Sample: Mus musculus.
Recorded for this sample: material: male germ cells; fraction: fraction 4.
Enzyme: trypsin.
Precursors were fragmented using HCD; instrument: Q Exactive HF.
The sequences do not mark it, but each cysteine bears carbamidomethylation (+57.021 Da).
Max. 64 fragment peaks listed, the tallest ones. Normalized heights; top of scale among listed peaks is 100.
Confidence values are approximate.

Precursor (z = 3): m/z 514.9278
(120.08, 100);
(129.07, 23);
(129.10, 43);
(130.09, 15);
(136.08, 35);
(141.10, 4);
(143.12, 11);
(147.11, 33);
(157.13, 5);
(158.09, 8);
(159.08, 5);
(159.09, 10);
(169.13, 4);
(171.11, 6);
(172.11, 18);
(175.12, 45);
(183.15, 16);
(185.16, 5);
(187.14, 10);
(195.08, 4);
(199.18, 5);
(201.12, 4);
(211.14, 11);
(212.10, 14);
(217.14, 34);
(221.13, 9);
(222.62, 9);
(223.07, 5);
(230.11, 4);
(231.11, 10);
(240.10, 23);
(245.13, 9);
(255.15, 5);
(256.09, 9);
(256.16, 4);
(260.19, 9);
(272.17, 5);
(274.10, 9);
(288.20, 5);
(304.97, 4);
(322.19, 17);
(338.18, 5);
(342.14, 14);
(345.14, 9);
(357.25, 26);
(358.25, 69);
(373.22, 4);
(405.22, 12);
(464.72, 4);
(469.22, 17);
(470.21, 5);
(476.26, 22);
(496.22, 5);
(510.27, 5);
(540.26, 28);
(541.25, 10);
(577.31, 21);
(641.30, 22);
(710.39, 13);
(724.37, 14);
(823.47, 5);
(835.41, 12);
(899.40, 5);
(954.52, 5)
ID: MLDSAAMITVHTPR - 99%
Mods: none
Formula: C65H111N19O20S2
Calculated mass: 1541.7694 Da
Intensity explained: 19%
Bonds covered: 8 of 13
Protein match: Ubiquitin-like domain-containing CTD phosphatase 1 (Ublcp1, Q8BGR9)
Location: 210-223
Taxon: Mus musculus
Cleavage: one end was not made by the enzyme
Peak labels: y1-NH3 = 158.09, y1 = 175.12, a2 = 217.14, b2 = 245.13, y2-NH3 = 255.15, y2 = 272.17, b3-H2O = 342.14, y3 = 373.22, y4 = 510.27, y12-NH3(2+) = 641.30, y6 = 710.39, y7 = 823.47, y8 = 954.52